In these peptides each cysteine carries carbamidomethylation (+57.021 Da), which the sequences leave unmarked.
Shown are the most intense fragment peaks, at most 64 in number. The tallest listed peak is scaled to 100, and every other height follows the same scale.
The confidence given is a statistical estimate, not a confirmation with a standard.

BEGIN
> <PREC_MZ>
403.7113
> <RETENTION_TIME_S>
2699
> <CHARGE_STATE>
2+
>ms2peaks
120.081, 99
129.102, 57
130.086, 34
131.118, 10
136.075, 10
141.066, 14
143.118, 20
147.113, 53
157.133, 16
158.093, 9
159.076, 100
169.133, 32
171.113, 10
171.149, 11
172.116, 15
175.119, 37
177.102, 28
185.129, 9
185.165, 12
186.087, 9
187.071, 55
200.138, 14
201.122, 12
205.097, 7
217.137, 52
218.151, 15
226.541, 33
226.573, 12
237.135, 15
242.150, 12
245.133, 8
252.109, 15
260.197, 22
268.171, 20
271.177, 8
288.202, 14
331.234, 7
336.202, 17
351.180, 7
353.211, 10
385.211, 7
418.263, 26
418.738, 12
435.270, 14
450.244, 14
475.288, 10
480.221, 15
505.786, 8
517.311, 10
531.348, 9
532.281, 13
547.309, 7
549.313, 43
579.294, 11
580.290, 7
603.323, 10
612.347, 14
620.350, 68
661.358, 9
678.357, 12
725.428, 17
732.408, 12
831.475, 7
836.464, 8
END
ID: DAANFLR (very high, 99%)
Mods: none; Formula: C35H55N11O11; Theoretical neutral mass: 805.4083 Da; Mass error: -0.3 ppm; Explained intensity: 36%; Protein's organism: Fervidobacterium pennivorans; Measured neutral mass: 805.408 Da; Stretches of unproven order: D1-A2
Interpreted peaks:
ion	m/z
imm(F)	120.081
y1-NH3	158.093
a2	159.076
y1	175.119
b2	187.071
y2-NH3	271.177
y2	288.202
y3	435.270
y4-NH3	532.281
y4	549.313
y5-NH3	603.323
y5	620.350

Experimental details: This sample is of Fervidobacterium pennivorans DSM 9078 origin. Recorded for this sample: strain: DSM 9078; genome: CP003260. The proteins were cleaved with trypsin. Instrument | Orbitrap Exploris 480.